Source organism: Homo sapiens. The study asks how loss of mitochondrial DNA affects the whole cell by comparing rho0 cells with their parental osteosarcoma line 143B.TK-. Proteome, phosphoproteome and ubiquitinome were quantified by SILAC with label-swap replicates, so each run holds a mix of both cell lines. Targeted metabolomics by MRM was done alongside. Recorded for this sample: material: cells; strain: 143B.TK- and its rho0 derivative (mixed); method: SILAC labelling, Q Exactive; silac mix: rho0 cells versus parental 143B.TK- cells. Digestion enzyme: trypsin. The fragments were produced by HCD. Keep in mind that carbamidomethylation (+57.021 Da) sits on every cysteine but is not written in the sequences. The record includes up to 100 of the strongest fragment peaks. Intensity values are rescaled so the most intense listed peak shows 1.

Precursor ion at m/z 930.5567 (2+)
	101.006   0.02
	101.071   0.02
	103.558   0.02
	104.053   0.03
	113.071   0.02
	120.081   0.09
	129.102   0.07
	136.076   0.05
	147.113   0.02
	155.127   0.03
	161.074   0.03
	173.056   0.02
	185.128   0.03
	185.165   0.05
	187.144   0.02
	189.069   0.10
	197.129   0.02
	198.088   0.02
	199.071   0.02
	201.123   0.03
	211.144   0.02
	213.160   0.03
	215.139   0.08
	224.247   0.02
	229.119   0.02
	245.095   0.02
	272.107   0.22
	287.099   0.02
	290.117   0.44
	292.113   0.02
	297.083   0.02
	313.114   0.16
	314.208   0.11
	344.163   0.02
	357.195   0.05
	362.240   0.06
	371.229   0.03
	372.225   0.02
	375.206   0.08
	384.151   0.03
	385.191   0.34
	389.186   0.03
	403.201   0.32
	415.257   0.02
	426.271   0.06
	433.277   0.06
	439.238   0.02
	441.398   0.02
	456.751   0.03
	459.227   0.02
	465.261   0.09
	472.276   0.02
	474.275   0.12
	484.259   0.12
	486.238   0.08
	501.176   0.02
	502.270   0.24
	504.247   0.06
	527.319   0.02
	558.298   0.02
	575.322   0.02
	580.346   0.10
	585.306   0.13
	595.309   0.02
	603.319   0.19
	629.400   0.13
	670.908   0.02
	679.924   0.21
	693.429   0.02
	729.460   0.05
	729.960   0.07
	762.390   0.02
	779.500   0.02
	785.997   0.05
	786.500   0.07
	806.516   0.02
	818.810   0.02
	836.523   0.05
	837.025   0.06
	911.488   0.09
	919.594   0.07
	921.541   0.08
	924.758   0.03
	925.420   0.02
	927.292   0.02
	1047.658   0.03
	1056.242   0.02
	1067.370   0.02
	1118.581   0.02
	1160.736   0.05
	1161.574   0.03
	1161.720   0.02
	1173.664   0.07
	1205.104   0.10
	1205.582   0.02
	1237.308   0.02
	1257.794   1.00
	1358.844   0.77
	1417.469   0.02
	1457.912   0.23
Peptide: GMTLVTPLQLLLFASKK
Estimated confidence: 99%
PTMs: none; Calculated monoisotopic mass: 1859.0954 Da; Backbone bonds with an ion: 14 of 16; From protein: ATP-dependent RNA helicase A (DHX9, Q08211); Protein positions: 1058-1074; Precursor neutral mass: 1859.099 Da; Order taken from the database: G1-M2, S15-K16
Marked peaks: Q immonium = 101.071, M immonium = 104.053, F immonium = 120.081, y1-H2O+ = 129.102, y1+ = 147.113, a2+ = 161.074, internal LV-CO = 185.165, internal TL-CO = 187.144, b2+ = 189.069, internal TL-H2O = 197.129, internal VT = 201.123, internal PL = 211.144, internal LV = 213.160, internal TL = 215.139, b3-H2O+ = 272.107, b3+ = 290.117, internal TLV = 314.208, y3+ = 362.240, a4+ = 375.206, b4-H2O+ = 385.191, b4+ = 403.201, internal TLVT = 415.257, y4+ = 433.277, a5+ = 474.275, b5-H2O+ = 484.259, b5+ = 502.270, a6+ = 575.322, y5+ = 580.346, b6-H2O+ = 585.306, b6+ = 603.319, y11++ = 629.400, y12++ = 679.924, y6+ = 693.429, y13++ = 729.460, y13++ M+1 = 729.960, y14++ = 785.997, y14++ M+1 = 786.500, y7+ = 806.516, y15++ = 836.523, y15++ M+1 = 837.025, y8+ = 919.594, y9+ = 1047.658, y10+ = 1160.736, y11+ = 1257.794, y12+ = 1358.844, y13+ = 1457.912